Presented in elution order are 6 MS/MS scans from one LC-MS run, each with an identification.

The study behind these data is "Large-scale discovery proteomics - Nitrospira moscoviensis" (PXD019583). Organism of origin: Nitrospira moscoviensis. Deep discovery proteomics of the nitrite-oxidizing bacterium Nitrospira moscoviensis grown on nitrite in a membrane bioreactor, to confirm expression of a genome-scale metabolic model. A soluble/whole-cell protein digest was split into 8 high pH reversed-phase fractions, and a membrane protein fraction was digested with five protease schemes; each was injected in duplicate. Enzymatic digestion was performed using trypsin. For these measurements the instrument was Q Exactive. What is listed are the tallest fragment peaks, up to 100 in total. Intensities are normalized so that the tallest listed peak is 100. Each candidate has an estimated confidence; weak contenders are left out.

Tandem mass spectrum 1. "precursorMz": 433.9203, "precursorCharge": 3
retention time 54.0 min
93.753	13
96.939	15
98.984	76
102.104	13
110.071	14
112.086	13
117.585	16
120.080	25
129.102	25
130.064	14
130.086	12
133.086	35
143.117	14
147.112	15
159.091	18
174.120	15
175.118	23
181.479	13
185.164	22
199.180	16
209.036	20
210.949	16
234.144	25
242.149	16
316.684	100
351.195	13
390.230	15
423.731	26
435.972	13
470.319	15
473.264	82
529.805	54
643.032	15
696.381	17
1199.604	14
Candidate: AGLLVVDGRPFR, probability 90%
Elemental formula: C59H98N18O15
Monoisotopic mass: 1298.7459 Da
Bonds covered: 5 of 11
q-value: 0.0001
Protein's organism: Nitrospira moscoviensis
Neutral mass: 1298.739 Da
Fragment matches:
316.684	y(5)++
473.264	y(8)++
529.805	y(9)++
423.731	y(7)++
120.080	Imm-F
175.118	y(1)
242.149	b(3)
112.086	Imm-R-NH3

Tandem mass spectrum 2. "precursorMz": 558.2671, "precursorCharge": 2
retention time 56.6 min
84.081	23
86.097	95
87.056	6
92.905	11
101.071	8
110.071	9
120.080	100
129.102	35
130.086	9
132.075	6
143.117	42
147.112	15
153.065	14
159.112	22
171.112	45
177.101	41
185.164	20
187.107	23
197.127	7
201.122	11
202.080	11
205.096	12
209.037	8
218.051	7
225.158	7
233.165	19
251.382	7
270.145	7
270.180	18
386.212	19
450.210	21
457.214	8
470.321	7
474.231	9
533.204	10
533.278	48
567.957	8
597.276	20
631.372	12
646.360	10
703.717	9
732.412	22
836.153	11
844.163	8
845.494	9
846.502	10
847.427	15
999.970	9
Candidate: GFSNLFGAM(+15.99)R, probability 90%
Elemental formula: C49H74N14O14S
Monoisotopic mass: 1114.5230 Da
Bonds covered: 3 of 9
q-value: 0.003
Protein's organism: Nitrospira moscoviensis
Neutral mass: 1114.520 Da
Fragment matches:
120.080	Imm-F
86.097	Imm-L/I
177.101	a(2)
450.210	y(4)
597.276	y(5)
386.212	y(4)-CH4SO
205.096	b(2)
87.056	Imm-N

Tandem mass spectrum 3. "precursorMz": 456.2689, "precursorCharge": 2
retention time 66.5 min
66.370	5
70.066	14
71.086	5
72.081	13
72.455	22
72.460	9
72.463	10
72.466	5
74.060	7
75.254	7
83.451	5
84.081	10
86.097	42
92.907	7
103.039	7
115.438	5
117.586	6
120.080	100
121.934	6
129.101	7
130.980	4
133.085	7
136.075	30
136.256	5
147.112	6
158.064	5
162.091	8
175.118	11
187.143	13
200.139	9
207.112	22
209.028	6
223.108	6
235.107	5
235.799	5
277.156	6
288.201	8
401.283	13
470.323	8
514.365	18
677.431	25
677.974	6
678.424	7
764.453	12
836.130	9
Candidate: FSYLLLR, probability 99%
Elemental formula: C45H70N10O10
Monoisotopic mass: 910.5276 Da
Bonds covered: 6 of 6
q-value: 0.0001
Protein's organism: Nitrospira moscoviensis
Neutral mass: 910.523 Da
Fragment matches:
120.080	Imm-F
86.097	Imm-L/I
136.075	Imm-Y
677.431	y(5)
207.112	a(2)
514.365	y(4)
401.283	y(3)
764.453	y(6)
175.118	y(1)
288.201	y(2)
235.107	b(2)

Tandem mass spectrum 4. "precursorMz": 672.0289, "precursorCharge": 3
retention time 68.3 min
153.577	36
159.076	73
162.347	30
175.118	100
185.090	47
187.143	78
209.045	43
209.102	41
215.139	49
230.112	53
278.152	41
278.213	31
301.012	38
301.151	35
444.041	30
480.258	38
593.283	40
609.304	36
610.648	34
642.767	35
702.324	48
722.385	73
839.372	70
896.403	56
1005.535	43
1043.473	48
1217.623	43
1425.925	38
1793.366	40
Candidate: TLFHAVKPDPSVLEFASR, probability 90%
Elemental formula: C93H144N24O26
Monoisotopic mass: 2013.0684 Da
Bonds covered: 7 of 17
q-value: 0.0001
Protein's organism: Nitrospira moscoviensis
Neutral mass: 2013.065 Da
Fragment matches:
175.118	y(1)
187.143	a(2)
722.385	y(6)
215.139	b(2)
1217.623	y(11)
1005.535	y(9)
480.258	y(4)
609.304	y(5)

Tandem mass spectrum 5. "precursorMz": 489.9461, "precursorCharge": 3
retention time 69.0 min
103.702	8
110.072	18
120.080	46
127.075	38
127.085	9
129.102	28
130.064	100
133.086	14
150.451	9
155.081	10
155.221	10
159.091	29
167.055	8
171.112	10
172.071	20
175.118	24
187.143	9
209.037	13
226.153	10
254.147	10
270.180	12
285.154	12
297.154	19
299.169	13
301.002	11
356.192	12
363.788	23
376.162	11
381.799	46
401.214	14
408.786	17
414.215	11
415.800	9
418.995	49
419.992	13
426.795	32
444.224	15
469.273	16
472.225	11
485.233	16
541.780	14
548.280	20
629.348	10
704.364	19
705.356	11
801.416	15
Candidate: LGVQAVVPGVGGTWK, probability 90%
Elemental formula: C68H110N18O18
Monoisotopic mass: 1466.8245 Da
Bonds covered: 6 of 14
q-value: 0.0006
Protein's organism: Nitrospira moscoviensis
Neutral mass: 1466.816 Da
Fragment matches:
159.091	Imm-W
129.102	y(1)-H2O
548.280	y(5)
704.364	y(7)
469.273	b(5)
801.416	y(8)
401.214	y(8)++
270.180	b(3)
171.112	b(2)

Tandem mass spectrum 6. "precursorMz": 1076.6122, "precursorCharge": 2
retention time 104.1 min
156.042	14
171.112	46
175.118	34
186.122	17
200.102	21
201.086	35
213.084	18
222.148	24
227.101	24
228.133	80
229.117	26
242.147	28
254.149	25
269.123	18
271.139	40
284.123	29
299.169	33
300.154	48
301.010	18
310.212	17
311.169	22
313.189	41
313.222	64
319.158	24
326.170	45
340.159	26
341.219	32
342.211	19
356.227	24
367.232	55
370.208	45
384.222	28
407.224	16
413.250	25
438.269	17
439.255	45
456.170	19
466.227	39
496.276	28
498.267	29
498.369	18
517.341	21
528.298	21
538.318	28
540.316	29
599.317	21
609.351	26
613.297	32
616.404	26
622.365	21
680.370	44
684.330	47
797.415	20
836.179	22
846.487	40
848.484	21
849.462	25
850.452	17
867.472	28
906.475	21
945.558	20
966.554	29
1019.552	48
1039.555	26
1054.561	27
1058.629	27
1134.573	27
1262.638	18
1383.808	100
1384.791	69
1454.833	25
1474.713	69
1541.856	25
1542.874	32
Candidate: AVGIAAGASAPEVLVTEVVASLK, probability 99%
Elemental formula: C96H166N24O31
Monoisotopic mass: 2151.2151 Da
Bonds covered: 12 of 22
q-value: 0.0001
Protein's organism: Nitrospira moscoviensis
Neutral mass: 2151.210 Da
Fragment matches:
1383.808	y(13)
228.133	b(3)
313.222	a(4)
171.112	b(2)
326.170	internal PEV
439.255	internal PEVL
680.370	b(9)-H2O
846.487	y(8)
271.139	internal AAGA
341.219	b(4)
540.316	b(7)
242.147	internal GIA
538.318	internal PEVLV
1058.629	y(10)
616.404	y(6)
1541.856	y(15)
1454.833	y(14)
517.341	y(5)
200.102	internal AAG
945.558	y(9)